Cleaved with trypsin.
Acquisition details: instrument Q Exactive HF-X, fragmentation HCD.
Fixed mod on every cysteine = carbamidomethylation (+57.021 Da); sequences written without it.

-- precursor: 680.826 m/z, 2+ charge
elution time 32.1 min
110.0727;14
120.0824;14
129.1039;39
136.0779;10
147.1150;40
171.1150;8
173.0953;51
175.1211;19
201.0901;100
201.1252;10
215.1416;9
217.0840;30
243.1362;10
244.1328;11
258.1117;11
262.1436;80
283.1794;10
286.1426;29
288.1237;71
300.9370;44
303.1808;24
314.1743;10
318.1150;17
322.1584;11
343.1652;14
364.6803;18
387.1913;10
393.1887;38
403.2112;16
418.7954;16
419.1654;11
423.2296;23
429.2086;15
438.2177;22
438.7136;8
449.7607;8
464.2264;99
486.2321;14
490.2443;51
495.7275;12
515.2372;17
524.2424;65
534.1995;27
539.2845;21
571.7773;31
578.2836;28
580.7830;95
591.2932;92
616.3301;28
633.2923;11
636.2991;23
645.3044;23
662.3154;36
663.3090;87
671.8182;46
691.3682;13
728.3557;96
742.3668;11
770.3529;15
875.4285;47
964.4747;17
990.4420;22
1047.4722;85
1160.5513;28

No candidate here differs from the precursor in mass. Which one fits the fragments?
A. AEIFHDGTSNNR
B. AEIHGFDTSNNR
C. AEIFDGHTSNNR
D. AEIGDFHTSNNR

Option D. Count the b and y ions that match: 12 for A, 12 for B, 16 for C and 19 for D.

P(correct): 99%
Ion assignments: 201.0901 [b2]; 728.3557 [y6]; 580.7830 [y10^2]; 591.2932 [y5]; 1047.4722 [y9]; 524.2424 [y9^2]; 173.0953 [a2]; 490.2443 [y4]; 875.4285 [y7]; 671.8182 [p-H2O^2]; 571.7773 [y10-H2O^2]; 286.1426 [internal IGD]; 1160.5513 [y10]; 636.2991 [y11-H2O^2]; 645.3044 [y11^2]; 990.4420 [y8]; 438.2177 [y7^2]; 175.1211 [y1]; 364.6803 [y6^2]; 515.2372 [y9-H2O^2]; 403.2112 [y3]; 770.3529 [b7]; 429.2086 [y7-H2O^2]; 486.2321 [b5]; 110.0727 [immonium H]; 120.0824 [immonium F]; 495.7275 [y8^2]; 633.2923 [b6]; 314.1743 [b3]; 243.1362 [internal EI]; 215.1416 [internal EI-CO]; 171.1150 [internal IG]